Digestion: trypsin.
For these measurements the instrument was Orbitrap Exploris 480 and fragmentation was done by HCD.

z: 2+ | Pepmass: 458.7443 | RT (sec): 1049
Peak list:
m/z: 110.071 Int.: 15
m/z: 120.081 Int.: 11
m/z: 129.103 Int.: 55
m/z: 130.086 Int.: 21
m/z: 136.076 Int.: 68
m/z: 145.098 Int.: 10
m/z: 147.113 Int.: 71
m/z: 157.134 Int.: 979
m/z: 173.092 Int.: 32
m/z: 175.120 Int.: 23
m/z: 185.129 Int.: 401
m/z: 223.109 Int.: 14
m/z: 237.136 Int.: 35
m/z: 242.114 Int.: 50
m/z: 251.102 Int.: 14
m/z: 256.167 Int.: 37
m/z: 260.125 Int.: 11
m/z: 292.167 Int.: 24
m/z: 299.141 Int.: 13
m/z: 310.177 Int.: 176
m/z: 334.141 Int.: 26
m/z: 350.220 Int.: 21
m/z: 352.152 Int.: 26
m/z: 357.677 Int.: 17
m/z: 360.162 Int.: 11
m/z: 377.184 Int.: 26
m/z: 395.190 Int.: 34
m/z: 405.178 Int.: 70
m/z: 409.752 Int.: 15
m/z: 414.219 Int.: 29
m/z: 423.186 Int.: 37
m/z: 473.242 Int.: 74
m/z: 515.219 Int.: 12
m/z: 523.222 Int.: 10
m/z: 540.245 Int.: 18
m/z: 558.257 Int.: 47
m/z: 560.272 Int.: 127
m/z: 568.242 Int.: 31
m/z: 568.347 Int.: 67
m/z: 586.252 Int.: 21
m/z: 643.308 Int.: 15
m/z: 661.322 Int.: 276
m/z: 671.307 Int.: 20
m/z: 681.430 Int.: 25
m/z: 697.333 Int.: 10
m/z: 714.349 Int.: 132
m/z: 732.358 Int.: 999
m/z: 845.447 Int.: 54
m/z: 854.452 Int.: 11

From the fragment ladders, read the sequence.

Neutral mass 915.474 Da (precursor m/z 458.7443, 2+).

y ladder, starting at 19.018 for water plus a proton, read from the C-terminus:
y1 147.113: +128.095 = K
y2 310.177: +163.064 = Y
y3 473.242: +163.065 = Y
y4 560.272: +87.030 = S
y5 661.322: +101.050 = T
y6 732.358: +71.036 = A
y7 845.447: +113.089 = L/I
From the end of the y ladder to the whole peptide (MH+): 71.03 = A

Take a proton (1.007) as the start and read the b series from the N-terminus:
b2 185.129: +184.122 = a gap that fits A + L/I (order open)
b3 256.167: +71.038 = A

The matched peptide is ALATSYYK, calculated mass 915.470 Da. Caveat: nothing in these steps tells L from I.

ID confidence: 0.99
Assigned peaks: 732.358 is y6; 157.134 is a2; 185.129 is b2; 661.322 is y5; 310.177 is y2; 714.349 is y6-H2O; 560.272 is y4; 473.242 is y3; 147.113 is y1; 136.076 is Y immonium; 129.103 is y1-H2O; 845.447 is y7; 242.114 is ATS-H2O internal; 423.186 is ATSY internal; 256.167 is b3; 173.092 is AT internal; 414.219 is y7-H2O++; 352.152 is TSY internal; 334.141 is TSY-H2O internal; 292.167 is y2-H2O; 130.086 is y1-NH3; 357.677 is y6-H2O++; 643.308 is y5-H2O; 251.102 is SY internal; 223.109 is SY-CO internal; 515.219 is TSYY internal; 260.125 is ATS internal; 145.098 is AT-CO internal